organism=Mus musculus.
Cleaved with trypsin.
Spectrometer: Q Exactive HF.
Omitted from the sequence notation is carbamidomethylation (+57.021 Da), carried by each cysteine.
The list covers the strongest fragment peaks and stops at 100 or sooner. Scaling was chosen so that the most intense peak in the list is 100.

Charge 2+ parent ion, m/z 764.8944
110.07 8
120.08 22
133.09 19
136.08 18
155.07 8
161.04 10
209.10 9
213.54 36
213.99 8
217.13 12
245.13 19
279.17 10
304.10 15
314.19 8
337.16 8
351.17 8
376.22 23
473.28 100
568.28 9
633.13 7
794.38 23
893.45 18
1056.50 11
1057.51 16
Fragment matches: 110.07: imm(H) | 120.08: imm(F) | 136.08: imm(Y) | 209.10: b2 | 217.13: int PF-CO | 245.13: int PF | 279.17: y2 | 337.16: b3 | 376.22: y3 | 473.28: y4 | 568.28: b10-H2O++ | 794.38: b7 | 893.45: b8 | 1056.50: b9
Assignment: AHQNTLEVYPPFL
Estimated confidence: almost certain
Mods: none; Elemental formula: C72H105N17O20; Error: +1.4 ppm; Protein's organism: Mus musculus; Specificity: one end was not made by the enzyme